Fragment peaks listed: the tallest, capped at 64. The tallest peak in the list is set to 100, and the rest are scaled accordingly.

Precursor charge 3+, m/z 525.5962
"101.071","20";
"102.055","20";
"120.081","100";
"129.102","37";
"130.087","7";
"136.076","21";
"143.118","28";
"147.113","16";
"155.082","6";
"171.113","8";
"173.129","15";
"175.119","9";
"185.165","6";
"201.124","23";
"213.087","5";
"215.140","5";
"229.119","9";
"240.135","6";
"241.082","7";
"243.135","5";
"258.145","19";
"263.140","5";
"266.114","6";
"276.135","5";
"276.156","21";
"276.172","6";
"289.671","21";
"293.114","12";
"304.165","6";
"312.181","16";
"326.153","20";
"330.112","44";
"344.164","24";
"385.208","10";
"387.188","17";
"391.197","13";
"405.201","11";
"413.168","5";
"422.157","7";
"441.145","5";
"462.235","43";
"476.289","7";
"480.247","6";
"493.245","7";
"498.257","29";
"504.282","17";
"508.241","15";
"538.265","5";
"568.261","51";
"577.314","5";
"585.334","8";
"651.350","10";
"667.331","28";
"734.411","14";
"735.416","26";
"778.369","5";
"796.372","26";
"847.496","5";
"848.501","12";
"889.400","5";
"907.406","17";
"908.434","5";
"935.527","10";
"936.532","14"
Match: FKDIFQEVYEEK
Confidence: 0.99
Elemental formula: C74H107N15O23
Matched intensity: 48%
Cleavages seen: 10 of 11
Precursor neutral mass: 1573.767 Da
Residues the ladder does not order: F1-K2
Marked peaks:
101.071,immonium Q
102.055,immonium E
120.081,immonium F
129.102,y1-H2O
130.087,y1-NH3
136.076,immonium Y
147.113,y1
258.145,y2-H2O
276.156,y2
276.172,b2
387.188,y3-H2O
391.197,b3
405.201,y3
422.157,internal-YEE
476.289,a4
504.282,b4
568.261,y4
651.350,b5
667.331,y5
778.369,y6-H2O
796.372,y6
907.406,y7-NH3

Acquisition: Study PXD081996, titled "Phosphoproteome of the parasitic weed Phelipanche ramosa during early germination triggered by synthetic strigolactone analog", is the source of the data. Sample details: organism: Phelipanche ramosa; material: seeds. The proteins had been digested by trypsin. These are HCD spectra acquired on Orbitrap Exploris 240.